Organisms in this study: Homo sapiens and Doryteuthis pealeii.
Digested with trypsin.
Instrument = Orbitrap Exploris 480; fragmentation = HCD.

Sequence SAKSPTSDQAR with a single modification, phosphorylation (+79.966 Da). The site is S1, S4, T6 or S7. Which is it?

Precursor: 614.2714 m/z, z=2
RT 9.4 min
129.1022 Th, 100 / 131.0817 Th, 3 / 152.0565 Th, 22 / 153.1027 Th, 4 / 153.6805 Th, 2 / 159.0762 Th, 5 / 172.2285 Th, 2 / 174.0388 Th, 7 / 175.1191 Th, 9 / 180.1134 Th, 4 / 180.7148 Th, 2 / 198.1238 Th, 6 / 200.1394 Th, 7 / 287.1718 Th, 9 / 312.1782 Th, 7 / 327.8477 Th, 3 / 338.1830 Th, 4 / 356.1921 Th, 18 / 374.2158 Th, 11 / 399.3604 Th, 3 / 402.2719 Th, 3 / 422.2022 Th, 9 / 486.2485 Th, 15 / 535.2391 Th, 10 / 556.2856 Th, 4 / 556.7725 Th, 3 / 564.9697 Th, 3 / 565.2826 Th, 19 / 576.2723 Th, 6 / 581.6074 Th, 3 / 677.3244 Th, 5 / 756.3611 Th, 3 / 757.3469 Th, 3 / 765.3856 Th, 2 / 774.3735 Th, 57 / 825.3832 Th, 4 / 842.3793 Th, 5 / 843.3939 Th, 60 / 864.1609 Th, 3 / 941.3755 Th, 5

The modification is placed on S4, which gives SAKS[Phospho]PTSDQAR. The signal assigned to y6 at 677.3244 and y7 at 774.3735 is compatible with S4 and not with T6. On the basis of b2 at 159.0762, b3 at 287.1718 and y9^2+ at 535.2391, the site that fits is S4, not S1. S4 fits y5 at 576.2723, y6 at 677.3244 and y7 at 774.3735; the alternative, S7, fails to.

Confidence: almost certain, 99%
Explained peaks: 175.1191 = y1, 374.2158 = y3, 576.2723 = y5, 677.3244 = y6, 774.3735 = y7, 941.3755 = y8, 535.2391 = y9^2+, 159.0762 = b2, 287.1718 = b3, 757.3469 = y7-NH3, 843.3939 = y8-H3PO4, 422.2022 = y8-H3PO4^2+, 486.2485 = y9-H3PO4^2+, 356.1921 = b4-H3PO4, 756.3611 = b8-H3PO4, 131.0817 = a2, 565.2826 = prec-H3PO4^2+, 200.1394 = internal AK